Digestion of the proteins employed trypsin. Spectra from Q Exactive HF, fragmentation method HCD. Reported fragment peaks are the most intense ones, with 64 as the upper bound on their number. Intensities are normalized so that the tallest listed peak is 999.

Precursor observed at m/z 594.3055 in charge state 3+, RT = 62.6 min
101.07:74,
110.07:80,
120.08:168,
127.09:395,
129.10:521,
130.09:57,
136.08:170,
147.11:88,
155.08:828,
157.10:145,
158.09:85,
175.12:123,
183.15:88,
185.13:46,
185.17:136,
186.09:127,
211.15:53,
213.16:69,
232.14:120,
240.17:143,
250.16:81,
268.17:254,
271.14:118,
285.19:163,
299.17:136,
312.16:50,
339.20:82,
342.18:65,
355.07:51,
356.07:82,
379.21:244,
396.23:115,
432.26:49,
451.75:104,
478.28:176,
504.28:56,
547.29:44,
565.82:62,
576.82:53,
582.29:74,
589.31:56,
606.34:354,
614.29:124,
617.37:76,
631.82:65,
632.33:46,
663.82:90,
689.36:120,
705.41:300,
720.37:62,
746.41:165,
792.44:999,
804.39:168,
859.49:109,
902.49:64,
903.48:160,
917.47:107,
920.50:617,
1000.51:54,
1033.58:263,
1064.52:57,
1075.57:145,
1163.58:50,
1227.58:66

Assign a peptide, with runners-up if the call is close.
- GVNAIVYM(ox)IDAADREK | very strong

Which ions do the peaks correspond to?
a2+ (129.10), y1-NH3+ (130.09), Y immonium (136.08), y1+ (147.11), b2+ (157.10), b3+ (271.14), internal-NAI (299.17), b4+ (342.18), y3+ (432.26), y4+ (547.29), y10-CH4SO++ (582.29), y10++ (614.29), y11-CH4SO++ (631.82), y11++ (663.82), y6+ (689.36), y12++ (720.37), y7+ (804.39), y8+ (917.47), y9-CH4SO+ (1000.51), y9+ (1064.52), b11+ (1163.58), y10+ (1227.58)
Looks chimeric with: GPLQSVQVFGR, charge 2, m/z 594.33; its peaks: b2+ (155.08), y1+ (175.12), y2+ (232.14), b3+ (268.17), y3+ (379.21), b4+ (396.23), y4+ (478.28), y5+ (606.34), y6+ (705.41), y7+ (792.44), y8+ (920.50), y9+ (1033.58)